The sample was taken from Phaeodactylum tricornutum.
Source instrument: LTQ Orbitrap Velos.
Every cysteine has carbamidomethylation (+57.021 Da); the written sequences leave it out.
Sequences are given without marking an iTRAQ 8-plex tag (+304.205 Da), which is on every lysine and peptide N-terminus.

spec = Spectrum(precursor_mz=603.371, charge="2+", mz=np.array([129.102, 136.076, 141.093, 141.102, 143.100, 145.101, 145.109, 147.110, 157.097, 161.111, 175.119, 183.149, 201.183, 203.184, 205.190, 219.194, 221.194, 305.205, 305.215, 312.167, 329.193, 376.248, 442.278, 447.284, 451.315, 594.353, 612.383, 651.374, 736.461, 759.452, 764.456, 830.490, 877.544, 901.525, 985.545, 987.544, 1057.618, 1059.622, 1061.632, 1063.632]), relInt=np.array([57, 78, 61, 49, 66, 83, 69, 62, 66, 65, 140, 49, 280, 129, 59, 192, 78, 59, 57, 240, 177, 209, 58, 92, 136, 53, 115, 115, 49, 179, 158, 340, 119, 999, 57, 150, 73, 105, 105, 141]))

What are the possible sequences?
AAFGLLPGR
ID confidence: 99%

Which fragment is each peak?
[(175.119, "y1+"), (305.215, "tag ion"), (312.167, "y3-NH3+"), (329.193, "y3+"), (376.248, "b1+"), (442.278, "y4+"), (447.284, "b2+"), (594.353, "b3+"), (612.383, "y6+"), (651.374, "b4+"), (736.461, "a5+"), (759.452, "y7+"), (764.456, "b5+"), (830.490, "y8+"), (877.544, "b6+")]

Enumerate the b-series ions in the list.
b1, b2, b3, b4, b5 and b6.

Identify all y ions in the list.
y1, y3, y4, y6, y7 and y8.

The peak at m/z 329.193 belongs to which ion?
m/z 329.193 represents y3+, namely the last 3 residues (PGR), charge 1+.